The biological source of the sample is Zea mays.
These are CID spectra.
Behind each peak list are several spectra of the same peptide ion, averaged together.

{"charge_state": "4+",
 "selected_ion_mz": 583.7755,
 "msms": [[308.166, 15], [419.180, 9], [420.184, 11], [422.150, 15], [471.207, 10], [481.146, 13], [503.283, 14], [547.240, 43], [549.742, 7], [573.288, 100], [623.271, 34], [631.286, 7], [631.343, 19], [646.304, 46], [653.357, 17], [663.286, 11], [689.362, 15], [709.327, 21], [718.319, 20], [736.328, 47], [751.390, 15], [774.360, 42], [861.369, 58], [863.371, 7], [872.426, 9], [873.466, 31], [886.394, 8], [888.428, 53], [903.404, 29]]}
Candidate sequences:
1. HHEVQTEPSAELAEGAVQEDR, fairly confident, 90%
Modified residues: none
Formula: C96H150N30O38
Theoretical neutral mass: 2331.0727 Da
Intensity explained: 46%
Bonds covered: 8 of 20
Order not shown by the fragments: H1-Q5, T6-E7, P8-E11, L12-A13, G15-A16, E19-R21
Fragment matches:
- 861.369: b7
- 736.328: y14²⁺
- 646.304: y5
- 547.240: y4
- 774.360: y7
- 623.271: b11²⁺
- 903.404: y8
- 471.207: b8-NH3²⁺
- 419.180: y3
- 549.742: b10-H2O²⁺
- 631.286: b5